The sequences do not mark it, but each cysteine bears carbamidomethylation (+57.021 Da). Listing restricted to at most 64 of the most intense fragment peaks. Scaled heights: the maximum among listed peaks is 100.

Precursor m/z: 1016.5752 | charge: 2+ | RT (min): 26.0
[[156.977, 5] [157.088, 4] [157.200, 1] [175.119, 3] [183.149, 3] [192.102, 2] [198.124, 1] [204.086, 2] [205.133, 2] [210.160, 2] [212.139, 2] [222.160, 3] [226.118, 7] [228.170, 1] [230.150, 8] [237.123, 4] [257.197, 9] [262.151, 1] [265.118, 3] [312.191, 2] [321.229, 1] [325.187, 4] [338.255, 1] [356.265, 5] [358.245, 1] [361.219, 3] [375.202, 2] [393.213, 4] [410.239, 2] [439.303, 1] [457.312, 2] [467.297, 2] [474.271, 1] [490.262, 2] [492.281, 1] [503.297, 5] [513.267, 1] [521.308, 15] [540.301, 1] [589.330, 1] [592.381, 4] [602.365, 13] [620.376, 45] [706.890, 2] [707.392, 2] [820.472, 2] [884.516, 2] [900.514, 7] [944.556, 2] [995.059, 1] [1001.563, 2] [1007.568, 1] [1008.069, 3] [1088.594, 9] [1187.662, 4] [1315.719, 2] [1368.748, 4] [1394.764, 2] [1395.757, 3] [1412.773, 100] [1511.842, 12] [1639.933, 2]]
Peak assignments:
| m/z | ion |
|---|---|
| 175.119 | y1 |
| 198.124 | PQ-CO internal |
| 212.139 | TK-H2O internal |
| 226.118 | PQ internal |
| 228.170 | KV internal |
| 230.150 | TK internal |
| 237.123 | a2 |
| 257.197 | KK internal |
| 262.151 | y2 |
| 265.118 | b2 |
| 312.191 | PTL internal |
| 325.187 | VPQ internal |
| 356.265 | KKV internal |
| 358.245 | TKK internal |
| 361.219 | y3 |
| 375.202 | b3-H2O |
| 393.213 | b3 |
| 457.312 | TKKV internal |
| 490.262 | y4 |
| 492.281 | y9-H2O^2 |
| 503.297 | b4-H2O |
| 513.267 | PQVST internal |
| 521.308 | b4 |
| 540.301 | PTLVE internal |
| 589.330 | y5 |
| 592.381 | a5 |
| 602.365 | b5-H2O |
| 620.376 | b5 |
| 706.890 | y13^2 |
| 707.392 | y13^2 isotope |
| 820.472 | y15^2 |
| 884.516 | y16^2 |
| 900.514 | y8 |
| 944.556 | b8 |
| 1001.563 | y9 |
| 1007.568 | p-H2O^2 |
| 1008.069 | p-NH3^2 |
| 1088.594 | y10 |
| 1187.662 | y11 |
| 1315.719 | y12 |
| 1394.764 | y13-H2O |
| 1395.757 | y13-NH3 |
| 1412.773 | y13 |
| 1511.842 | y14 |
| 1639.933 | y15 |
Shortlist:
#1 YTKKVPQVSTPTLVEVSR | confident, 99%
PTMs: none; Elemental formula: C91H154N24O28; Theoretical neutral mass: 2031.1364 Da; Mass error: -0.3 ppm; Explained intensity: 89%; Bonds covered: 14 of 17; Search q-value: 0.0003; Measured neutral mass: 2031.136 Da

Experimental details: Experimental condition: material: plasma. Proteins were proteolysed with trypsin. Fragmented by HCD.